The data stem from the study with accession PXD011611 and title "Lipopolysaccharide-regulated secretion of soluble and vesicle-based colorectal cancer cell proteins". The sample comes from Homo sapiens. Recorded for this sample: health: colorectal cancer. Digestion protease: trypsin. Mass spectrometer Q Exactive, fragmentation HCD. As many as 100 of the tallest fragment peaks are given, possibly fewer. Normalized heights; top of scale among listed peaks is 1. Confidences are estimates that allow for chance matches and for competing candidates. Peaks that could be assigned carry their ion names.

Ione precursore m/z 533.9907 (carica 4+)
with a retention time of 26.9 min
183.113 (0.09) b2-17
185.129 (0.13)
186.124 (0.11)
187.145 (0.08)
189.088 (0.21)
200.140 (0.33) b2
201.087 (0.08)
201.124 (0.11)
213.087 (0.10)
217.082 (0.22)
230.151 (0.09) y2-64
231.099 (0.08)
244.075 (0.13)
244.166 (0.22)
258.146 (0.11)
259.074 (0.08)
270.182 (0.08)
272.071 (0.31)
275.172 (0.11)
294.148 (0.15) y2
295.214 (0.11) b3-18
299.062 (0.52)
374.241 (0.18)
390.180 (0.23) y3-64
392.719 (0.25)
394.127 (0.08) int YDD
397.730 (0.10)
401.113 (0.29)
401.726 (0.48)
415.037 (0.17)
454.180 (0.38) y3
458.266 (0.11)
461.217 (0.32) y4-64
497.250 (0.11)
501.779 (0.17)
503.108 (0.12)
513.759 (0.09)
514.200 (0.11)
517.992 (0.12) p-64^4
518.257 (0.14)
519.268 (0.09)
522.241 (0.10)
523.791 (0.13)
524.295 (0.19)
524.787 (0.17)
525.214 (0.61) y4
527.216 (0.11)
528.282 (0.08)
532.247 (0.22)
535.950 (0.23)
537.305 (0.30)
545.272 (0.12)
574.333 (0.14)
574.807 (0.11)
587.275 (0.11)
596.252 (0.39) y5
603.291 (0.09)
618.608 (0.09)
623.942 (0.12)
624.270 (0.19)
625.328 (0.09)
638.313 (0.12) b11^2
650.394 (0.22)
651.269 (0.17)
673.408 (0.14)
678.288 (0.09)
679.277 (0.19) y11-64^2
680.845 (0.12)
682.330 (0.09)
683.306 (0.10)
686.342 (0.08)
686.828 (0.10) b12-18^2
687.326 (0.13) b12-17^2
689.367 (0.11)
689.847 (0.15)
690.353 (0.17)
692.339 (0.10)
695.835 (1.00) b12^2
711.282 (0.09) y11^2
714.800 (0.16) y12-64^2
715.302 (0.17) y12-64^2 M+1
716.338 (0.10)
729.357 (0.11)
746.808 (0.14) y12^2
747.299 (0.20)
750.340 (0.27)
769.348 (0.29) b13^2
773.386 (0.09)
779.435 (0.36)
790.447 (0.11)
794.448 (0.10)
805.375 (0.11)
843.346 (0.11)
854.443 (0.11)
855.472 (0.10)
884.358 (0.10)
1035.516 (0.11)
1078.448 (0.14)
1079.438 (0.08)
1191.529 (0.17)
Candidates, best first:
1. AKLAEQAERYDDM[+15.9949]AAC[+57.0215]M[+15.9949]K: 99%
Molecular formula: C86H141N25O32S3
Theoretical neutral mass: 2131.9337 Da
Precursor mass error: +0.0 ppm
Backbone bonds with an ion: 9 of 17
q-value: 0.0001
Source protein: 14-3-3 protein zeta/delta (YWHAZ, P63104)
Location: 10-27
Species: Homo sapiens
Measured neutral mass: 2131.934 Da
Residues whose order the peaks leave open: A1-K2, L3-Q6, E8-D11, M17-K18